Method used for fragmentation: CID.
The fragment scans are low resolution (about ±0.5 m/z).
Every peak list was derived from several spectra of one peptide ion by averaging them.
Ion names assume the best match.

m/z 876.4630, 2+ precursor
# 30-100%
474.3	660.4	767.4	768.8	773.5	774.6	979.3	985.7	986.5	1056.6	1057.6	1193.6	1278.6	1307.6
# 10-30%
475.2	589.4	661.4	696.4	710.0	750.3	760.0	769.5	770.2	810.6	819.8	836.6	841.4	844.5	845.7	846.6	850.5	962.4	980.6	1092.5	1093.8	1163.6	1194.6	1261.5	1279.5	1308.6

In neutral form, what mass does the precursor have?
(m/z − 1.00728) × 2 = 1750.911 Da.

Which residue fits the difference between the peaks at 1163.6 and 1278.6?
The two peaks differ by 115.0; this matches aspartate (D), residue mass 115.0.

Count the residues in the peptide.
The peptide has 15 residues.

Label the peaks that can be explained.
474.3,y3+ +WLR
589.4,y4+ +D
660.4,y5+ +A
773.5,y6+ +L
985.7,y8+ +LV
1056.6,y9+ +A
1193.6,y10+ +H
1307.6,y11+ +N
768.8,y13++ +TQ
819.8,y14++ +T
696.4,b6+
767.4,b7+ +A
979.3,b9+ +LV
1092.5,b10+ +L
1163.6,b11+ +A
1278.6,b12+ +D
810.6,y14-H2O++
750.3,b7-NH3+
962.4,b9-NH3+
1261.5,b12-NH3+
475.2,y3+ iso1
661.4,y5+ iso1
774.6,y6+ iso1
1057.6,y9+ iso1
1194.6,y10+ iso1
1279.5,b12+ iso1
1308.6,y11+ iso1

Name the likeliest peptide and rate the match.
NTTQNHALVLADWLR, probability 99%

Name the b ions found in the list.
b6, b7, b9, b10, b11 and b12.

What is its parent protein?
Uncharacterized protein YeaO (yeaO, P76243), residues 99 to 113.

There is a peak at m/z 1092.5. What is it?
Assignment for m/z 1092.5: b10+, i.e. the first 10 residues (NTTQNHALVL), charge 1+.